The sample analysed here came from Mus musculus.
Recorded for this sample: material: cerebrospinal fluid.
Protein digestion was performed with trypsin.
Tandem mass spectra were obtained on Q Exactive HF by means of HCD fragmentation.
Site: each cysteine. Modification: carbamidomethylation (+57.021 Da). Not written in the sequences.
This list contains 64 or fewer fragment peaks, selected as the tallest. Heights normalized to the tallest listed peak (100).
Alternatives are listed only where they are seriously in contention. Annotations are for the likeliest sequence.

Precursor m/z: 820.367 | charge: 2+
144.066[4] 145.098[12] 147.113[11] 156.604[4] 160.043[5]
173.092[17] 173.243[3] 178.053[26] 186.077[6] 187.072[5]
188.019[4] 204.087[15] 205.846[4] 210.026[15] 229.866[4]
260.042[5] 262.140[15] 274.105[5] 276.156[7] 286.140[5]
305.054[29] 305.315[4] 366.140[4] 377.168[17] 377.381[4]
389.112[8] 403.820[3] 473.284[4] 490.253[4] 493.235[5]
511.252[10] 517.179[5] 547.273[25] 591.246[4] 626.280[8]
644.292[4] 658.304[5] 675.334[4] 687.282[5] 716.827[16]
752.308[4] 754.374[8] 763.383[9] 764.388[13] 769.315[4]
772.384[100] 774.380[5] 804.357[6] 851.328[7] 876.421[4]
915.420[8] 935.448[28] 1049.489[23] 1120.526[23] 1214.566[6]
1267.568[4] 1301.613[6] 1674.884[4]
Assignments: y1 +K at 147.113, y2 +D at 262.140, y3 +D at 377.168, y4 +L at 490.253, y5 +G at 547.273, y6 +Q at 675.334, y7 +P at 772.384, y8 +Y at 935.448, y9 +N at 1049.489, y10 +A at 1120.526, y11 +M(ox) at 1267.568, b3 +LGD at 286.140, b6 +SM(ox)A at 591.246, y6-NH3 at 658.304, y7-H2O at 754.374, b7-H2O at 687.282, b8-CH4SO at 804.357, b8-NH3 at 851.328, internal PQGLD at 511.252, internal PQGLDD at 626.280
Possible peptides:
- LGDSM(ox)ANYPQGLDDK 0.99
Mods: oxidation on M5; Backbone bonds with an ion: 12 of 14; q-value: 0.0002; Species: Mus musculus; Residues whose order the peaks leave open: L1-D3